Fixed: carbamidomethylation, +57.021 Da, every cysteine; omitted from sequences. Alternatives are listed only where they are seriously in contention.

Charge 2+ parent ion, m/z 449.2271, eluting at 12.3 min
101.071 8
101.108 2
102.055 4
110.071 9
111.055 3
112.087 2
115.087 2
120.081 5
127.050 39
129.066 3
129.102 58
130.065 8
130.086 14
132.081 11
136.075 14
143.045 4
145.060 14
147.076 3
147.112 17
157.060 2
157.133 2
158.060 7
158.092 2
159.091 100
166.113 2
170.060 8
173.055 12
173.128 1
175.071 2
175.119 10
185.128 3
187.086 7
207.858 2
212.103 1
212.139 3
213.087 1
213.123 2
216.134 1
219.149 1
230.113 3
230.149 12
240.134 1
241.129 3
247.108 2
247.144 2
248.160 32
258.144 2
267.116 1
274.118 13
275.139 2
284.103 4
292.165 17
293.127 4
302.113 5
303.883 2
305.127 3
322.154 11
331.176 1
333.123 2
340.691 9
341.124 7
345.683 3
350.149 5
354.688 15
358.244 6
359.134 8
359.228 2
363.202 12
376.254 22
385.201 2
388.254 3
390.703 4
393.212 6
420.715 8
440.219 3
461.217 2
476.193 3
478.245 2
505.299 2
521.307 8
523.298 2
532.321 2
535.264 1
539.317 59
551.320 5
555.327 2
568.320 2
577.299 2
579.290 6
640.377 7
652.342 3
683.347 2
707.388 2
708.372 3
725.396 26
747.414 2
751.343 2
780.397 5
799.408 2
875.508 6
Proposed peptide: GDWYKTK
Estimated probability: 99%
Mods: none
Monoisotopic mass: 896.4392 Da
Cleavages seen: 6 of 6
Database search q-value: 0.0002
Protein: NADH dehydrogenase [ubiquinone] flavoprotein 1, mitochondrial (NDUFV1, P49821)
Position in protein: 60-66
Taxon: Homo sapiens
Identified fragments:
m/z 159.091: imm. W
m/z 539.317: y4
m/z 129.102: y1-H2O
m/z 248.160: y2
m/z 725.396: y5
m/z 376.254: y3
m/z 292.165: int YK
m/z 147.112: y1
m/z 354.688: y5-NH3^2
m/z 130.086: y1-NH3
m/z 145.060: a2
m/z 136.075: imm. Y
m/z 274.118: int DW-CO
m/z 230.149: y2-H2O
m/z 363.202: y5^2
m/z 173.055: b2
m/z 322.154: int WY-CO
m/z 359.134: b3
m/z 420.715: y6^2
m/z 521.307: y4-H2O
m/z 341.124: b3-H2O
m/z 579.290: int WYKT
m/z 393.212: int YKT
m/z 358.244: y3-H2O
m/z 302.113: int DW
m/z 350.149: int WY
m/z 440.219: precursor-H2O^2
m/z 708.372: y5-NH3
m/z 478.245: int WYK
m/z 359.228: y3-NH3
m/z 751.343: b6
m/z 707.388: y5-H2O
m/z 101.108: imm. K

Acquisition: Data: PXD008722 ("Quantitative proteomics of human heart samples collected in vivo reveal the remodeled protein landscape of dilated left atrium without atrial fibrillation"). Sample species: Homo sapiens. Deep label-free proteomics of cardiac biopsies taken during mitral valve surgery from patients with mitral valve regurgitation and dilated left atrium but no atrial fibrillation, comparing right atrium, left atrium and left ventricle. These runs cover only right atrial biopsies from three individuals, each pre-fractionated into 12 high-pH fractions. Experimental condition: material: right atrium biopsy; clinical group: mitral valve regurgitation; fraction: 3. Digestion: trypsin. Which instrument and fragmentation? Q Exactive and HCD.